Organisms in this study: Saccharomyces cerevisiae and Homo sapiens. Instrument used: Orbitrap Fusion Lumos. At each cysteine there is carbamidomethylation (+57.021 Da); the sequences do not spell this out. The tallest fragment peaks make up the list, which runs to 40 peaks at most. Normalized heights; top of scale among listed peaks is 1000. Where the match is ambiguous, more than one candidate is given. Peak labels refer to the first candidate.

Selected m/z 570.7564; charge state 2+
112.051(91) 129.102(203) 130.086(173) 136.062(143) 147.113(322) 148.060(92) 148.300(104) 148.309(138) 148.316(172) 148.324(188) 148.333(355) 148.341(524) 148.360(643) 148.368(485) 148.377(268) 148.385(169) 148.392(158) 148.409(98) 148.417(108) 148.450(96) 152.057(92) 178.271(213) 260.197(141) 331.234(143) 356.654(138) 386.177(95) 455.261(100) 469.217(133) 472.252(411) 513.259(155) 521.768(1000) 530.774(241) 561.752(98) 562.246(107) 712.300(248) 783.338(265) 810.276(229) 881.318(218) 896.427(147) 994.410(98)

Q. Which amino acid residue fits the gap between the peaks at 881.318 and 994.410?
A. Taking the difference yields 113.092, in agreement with leucine or isoleucine (L/I), residue mass 113.084.

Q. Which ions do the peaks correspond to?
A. 147.113: y1; 260.197: y2; 331.234: y3; 386.177: b4; 810.276: b7; 881.318: b8; 994.410: b9; 129.102: y1-H2O; 130.086: y1-NH3; 469.217: b5-H3PO4; 712.300: b7-H3PO4; 356.654: b7-H3PO4 2+; 783.338: b8-H3PO4; 896.427: b9-H3PO4; 521.768: p-H3PO4 2+; 561.752: p-H2O 2+; 562.246: p-NH3 2+

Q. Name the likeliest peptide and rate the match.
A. RGGDT[+79.9663]QDAIK (very high)

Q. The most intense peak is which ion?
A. m/z 521.768 is due to p-H3PO4 2+, that is, the whole peptide after loss of phosphoric acid.

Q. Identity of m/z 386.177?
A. That peak, m/z 386.177, is b4: the first 4 residues (RGGD), charge 1+.